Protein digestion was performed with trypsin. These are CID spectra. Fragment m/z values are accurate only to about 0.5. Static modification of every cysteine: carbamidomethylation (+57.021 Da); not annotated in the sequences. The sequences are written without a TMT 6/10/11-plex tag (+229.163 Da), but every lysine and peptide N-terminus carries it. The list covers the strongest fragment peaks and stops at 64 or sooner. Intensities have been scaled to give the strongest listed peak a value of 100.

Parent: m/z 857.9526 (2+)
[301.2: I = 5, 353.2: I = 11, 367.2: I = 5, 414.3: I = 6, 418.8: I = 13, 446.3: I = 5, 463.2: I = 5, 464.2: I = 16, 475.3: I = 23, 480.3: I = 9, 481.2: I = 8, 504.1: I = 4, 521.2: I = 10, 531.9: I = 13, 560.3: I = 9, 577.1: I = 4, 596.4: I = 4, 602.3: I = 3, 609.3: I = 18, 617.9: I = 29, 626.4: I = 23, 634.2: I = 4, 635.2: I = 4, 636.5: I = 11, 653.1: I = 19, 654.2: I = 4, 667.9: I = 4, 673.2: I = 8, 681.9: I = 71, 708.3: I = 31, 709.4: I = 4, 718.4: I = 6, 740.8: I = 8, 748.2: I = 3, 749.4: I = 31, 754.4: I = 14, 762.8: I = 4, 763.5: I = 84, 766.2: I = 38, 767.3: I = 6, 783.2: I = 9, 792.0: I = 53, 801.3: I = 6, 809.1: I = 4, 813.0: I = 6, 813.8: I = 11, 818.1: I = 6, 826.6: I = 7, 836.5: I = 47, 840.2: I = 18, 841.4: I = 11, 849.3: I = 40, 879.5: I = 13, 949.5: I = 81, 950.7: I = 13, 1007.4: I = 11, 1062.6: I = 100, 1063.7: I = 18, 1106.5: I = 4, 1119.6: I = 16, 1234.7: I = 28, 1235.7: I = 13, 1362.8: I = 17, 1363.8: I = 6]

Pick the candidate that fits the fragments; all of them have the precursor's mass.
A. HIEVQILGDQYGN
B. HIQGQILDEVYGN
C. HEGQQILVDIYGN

Option A, HIEVQILGDQYGN. The b and y ions that match come to 25 for A, 9 for B and 7 for C.

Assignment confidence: 0.99
Peak annotations: 353.2 = y3; 596.4 = y5; 653.1 = y6; 766.2 = y7; 879.5 = y8; 1007.4 = y9; 1106.5 = y10; 367.2 = b1; 480.3 = b2; 609.3 = b3; 708.3 = b4; 836.5 = b5; 949.5 = b6; 475.3 = b6 2+; 1062.6 = b7; 531.9 = b7 2+; 1119.6 = b8; 560.3 = b8 2+; 1234.7 = b9; 617.9 = b9 2+; 1362.8 = b10; 681.9 = b10 2+; 763.5 = b11 2+; 792.0 = b12 2+; 464.2 = y4-NH3; 748.2 = y7-H2O; 849.3 = precursor-H2O 2+; 654.2 = y6 isotope; 709.4 = b4 isotope; 767.3 = y7 isotope; 1063.7 = b7 isotope; 1363.8 = b10 isotope